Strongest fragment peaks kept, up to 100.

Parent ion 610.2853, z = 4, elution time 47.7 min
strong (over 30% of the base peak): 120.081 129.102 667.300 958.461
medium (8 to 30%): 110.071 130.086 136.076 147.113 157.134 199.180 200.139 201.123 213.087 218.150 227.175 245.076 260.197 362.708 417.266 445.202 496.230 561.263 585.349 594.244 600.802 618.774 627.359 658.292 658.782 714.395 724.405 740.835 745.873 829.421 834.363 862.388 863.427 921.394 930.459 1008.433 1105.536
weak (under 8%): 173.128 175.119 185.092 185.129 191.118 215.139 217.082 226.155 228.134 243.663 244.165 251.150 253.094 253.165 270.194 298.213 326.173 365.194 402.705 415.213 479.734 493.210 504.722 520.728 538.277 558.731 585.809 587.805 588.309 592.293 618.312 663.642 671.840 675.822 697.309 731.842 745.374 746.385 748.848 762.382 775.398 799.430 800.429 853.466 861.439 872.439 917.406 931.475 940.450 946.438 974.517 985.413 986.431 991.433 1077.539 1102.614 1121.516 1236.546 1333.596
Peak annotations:
| m/z | ion |
|---|---|
| 120.081 | Imm-F |
| 667.300 | y12++ |
| 958.461 | b8 |
| 129.102 | y1-H2O |
| 829.421 | b7 |
| 147.113 | y1 |
| 585.349 | b5 |
| 445.202 | y12+++ |
| 213.087 | int PD |
| 561.263 | y10++ |
| 618.774 | y11++ |
| 110.071 | Imm-H |
| 714.395 | b6 |
| 245.076 | int ED |
| 1008.433 | y9 |
| 740.835 | y13++ |
| 130.086 | y1-NH3 |
| 417.266 | b3 |
| 658.292 | y12-H2O++ |
| 218.150 | y2 |
| 201.123 | y2-NH3 |
| 921.394 | y8 |
| 658.782 | y12-NH3++ |
| 834.363 | y7 |
| 1105.536 | b9 |
| 200.139 | y2-H2O |
| 253.165 | b2-NH3 |
| 217.082 | int ED-CO |
| 185.092 | int PD-CO |
| 1121.516 | y10 |
| 697.309 | y6 |
| 479.734 | b8++ |
| 270.194 | b2 |
| 504.722 | y9++ |
| 1077.539 | a9 |
| 1236.546 | y11 |
| 1333.596 | y12 |
| 326.173 | int PDL |
| 940.450 | b8-H2O |
| 415.213 | b7++ |
Possible sequences:
1. LRFPAEDEFPDLSSHN[Ammonia-loss]NHMAK (confidence 35%)
2. LRFPAEDEFPDLSSHNN[Ammonia-loss]HMAK (confidence 35%)
Precursor neutral mass: 2437.112 Da

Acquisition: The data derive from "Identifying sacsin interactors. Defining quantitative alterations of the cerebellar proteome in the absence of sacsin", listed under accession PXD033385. The study covers Homo sapiens and Mus musculus. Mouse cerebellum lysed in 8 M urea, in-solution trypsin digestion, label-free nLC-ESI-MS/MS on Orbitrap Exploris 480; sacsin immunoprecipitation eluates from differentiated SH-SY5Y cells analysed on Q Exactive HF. Conditions of this sample: strain: C57BL/6; material: cerebellum; genotype: wild type; extract: whole tissue lysate (8 M urea); method: Orbitrap Exploris 480. Proteins were cut into peptides with trypsin. Fragmented by HCD.